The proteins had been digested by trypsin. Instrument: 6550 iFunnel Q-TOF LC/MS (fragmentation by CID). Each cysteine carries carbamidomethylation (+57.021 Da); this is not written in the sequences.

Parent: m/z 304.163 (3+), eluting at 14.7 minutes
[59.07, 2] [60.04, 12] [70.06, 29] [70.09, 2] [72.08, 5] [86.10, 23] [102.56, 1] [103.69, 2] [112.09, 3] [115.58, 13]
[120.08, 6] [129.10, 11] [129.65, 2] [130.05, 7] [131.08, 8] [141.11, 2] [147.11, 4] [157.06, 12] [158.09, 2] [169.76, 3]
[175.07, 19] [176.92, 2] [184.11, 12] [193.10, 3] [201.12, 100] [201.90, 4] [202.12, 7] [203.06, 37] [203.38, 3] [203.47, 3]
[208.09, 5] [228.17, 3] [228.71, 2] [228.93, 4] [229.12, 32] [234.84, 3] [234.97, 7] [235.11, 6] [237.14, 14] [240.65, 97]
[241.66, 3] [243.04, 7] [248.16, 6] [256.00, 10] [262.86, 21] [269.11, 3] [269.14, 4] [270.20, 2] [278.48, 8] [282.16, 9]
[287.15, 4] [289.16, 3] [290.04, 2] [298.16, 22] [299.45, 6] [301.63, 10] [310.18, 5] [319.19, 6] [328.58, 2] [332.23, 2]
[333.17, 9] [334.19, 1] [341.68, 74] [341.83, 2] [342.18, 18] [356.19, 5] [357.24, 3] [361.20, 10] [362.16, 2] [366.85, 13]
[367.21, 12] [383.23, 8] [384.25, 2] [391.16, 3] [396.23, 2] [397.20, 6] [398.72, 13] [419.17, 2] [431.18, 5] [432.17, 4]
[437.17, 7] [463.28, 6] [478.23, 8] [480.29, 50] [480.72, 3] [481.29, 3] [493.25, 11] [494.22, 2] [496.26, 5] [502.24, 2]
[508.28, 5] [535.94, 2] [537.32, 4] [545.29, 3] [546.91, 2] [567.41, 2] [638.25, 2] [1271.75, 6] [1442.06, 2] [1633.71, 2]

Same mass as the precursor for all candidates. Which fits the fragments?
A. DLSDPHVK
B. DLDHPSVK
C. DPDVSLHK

Answer: A, DLSDPHVK. Per candidate, the matched b and y ions number 8 for A, 3 for B and 1 for C.

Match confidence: 90%
Fragment annotation: imm. S 60.04; imm. P 70.06; imm. V 72.08; imm. L/I 86.10; y1-H2O 129.10; y1 147.11; SD-CO internal 175.07; a2 201.12; SD internal 203.06; b2 229.12; y4(2+) 240.65; y5-H2O(2+) 289.16; y5(2+) 298.16; y6-NH3(2+) 333.17; PHV internal 334.19; y6(2+) 341.68; y3 383.23; b4 431.18; y4 480.29